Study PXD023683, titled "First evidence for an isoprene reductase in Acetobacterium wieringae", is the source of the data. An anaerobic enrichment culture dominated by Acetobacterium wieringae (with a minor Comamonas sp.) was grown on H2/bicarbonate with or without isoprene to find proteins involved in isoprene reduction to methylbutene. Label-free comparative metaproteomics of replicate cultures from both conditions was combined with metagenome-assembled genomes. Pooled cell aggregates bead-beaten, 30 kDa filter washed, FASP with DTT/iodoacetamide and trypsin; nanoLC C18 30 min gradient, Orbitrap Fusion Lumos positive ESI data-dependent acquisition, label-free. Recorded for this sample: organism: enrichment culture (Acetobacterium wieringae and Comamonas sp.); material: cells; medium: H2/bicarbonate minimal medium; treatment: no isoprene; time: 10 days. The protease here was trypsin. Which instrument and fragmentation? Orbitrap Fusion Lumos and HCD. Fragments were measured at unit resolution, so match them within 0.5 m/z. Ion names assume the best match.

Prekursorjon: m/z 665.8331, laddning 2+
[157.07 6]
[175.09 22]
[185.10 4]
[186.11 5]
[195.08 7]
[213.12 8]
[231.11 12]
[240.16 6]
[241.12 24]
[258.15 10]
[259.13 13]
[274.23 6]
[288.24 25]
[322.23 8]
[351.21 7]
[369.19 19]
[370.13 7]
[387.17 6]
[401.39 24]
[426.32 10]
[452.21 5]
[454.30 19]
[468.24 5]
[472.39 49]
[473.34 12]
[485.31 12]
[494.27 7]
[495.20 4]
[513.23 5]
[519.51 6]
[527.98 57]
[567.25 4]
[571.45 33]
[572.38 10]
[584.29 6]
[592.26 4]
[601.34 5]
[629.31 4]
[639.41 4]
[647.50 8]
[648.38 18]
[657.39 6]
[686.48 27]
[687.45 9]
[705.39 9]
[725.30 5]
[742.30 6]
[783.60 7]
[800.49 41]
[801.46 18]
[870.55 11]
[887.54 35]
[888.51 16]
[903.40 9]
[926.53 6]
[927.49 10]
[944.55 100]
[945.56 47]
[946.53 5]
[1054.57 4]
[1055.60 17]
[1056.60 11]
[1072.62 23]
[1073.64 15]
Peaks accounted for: 175.09: y1 +R, 288.24: y2 +I, 401.39: y3 +I, 472.39: y4 +A, 571.45: y5 +V, 686.48: y6 +D, 800.49: y7 +N, 887.54: y8 +S, 944.55: y9 +G, 1072.62: y10 +Q, 601.34: y11 2+ +E, 259.13: b2 +EE, 387.17: b3 +Q, 157.07: y1-H2O, 454.30: y4-H2O, 870.55: y8-NH3, 926.53: y9-H2O, 927.49: y9-NH3, 1054.57: y10-H2O, 1055.60: y10-NH3, 527.98: y10-H2O 2+, 241.12: b2-H2O, 369.19: b3-H2O, 426.32: b4-H2O, 513.23: b5-H2O, 742.30: b7-H2O, 231.11: a2, 473.34: y4 iso1, 572.38: y5 iso1, 687.45: y6 iso1, 801.46: y7 iso1, 888.51: y8 iso1, 945.56: y9 iso1, 1056.60: y10-NH3 iso1, 1073.64: y10 iso1
Interpretation: EEQGSNDVAIIR
Certainty: 99%
Modified residues: none
Molecular formula: C54H91N17O22
Calculated mass: 1329.6525 Da
Share of listed intensity explained: 79%
Bond coverage: 11 of 11
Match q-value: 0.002
Measured neutral mass: 1329.652 Da